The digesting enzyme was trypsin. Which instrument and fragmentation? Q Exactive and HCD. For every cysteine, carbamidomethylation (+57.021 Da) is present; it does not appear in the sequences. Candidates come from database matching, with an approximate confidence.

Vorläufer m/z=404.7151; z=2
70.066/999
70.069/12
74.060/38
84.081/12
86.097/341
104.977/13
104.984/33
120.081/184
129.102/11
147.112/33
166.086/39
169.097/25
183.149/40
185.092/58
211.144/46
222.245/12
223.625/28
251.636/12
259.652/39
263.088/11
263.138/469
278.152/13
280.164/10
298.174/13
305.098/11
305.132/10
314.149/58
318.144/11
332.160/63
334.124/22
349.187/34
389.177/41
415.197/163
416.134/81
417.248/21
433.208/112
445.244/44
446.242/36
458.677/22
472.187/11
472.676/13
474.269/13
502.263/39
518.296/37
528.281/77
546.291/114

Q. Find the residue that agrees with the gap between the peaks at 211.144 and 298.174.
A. Difference 87.030, in line with serine (S) (residue mass 87.032).

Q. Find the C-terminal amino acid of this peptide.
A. Phenylalanine [F].

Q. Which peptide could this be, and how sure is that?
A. IPSFTPF 95%

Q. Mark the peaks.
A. 70.066 is P immonium, 74.060 is T immonium, 86.097 is L/I immonium, 120.081 is F immonium, 166.086 is y1, 183.149 is a2, 185.092 is internal PS, 211.144 is b2, 263.138 is y2, 280.164 is b3-H2O, 298.174 is b3, 314.149 is internal PSF-H2O, 332.160 is internal PSF, 417.248 is a4, 433.208 is internal PSFT, 445.244 is b4, 518.296 is a5, 528.281 is b5-H2O, 546.291 is b5

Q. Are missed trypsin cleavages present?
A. It has none.

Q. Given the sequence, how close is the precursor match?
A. From the calculated m/z, 404.7156, an error of -1.3 ppm follows.